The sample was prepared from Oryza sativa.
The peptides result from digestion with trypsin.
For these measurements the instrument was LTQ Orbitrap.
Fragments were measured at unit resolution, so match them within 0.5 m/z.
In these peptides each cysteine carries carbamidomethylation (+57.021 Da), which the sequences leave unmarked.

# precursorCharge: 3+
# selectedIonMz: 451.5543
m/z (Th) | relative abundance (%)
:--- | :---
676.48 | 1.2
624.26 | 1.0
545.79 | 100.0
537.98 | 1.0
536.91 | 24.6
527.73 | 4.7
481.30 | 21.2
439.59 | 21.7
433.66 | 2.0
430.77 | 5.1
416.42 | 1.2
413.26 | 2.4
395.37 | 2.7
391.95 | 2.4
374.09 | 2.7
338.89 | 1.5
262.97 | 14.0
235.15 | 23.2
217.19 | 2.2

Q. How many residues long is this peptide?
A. 11 residues.

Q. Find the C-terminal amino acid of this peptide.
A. Residue: lysine (K).

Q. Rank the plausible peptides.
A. DFETAIQHYTK (prob. 0.99)

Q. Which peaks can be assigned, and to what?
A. y9^2 at 545.79, y9-18^2 at 536.91, a2 at 235.15, y8^2 at 481.30, b2 at 262.97, y7^2 at 430.77, y6^2 at 395.37, b3-18 at 374.09, y10^3 at 413.26, b3 at 391.95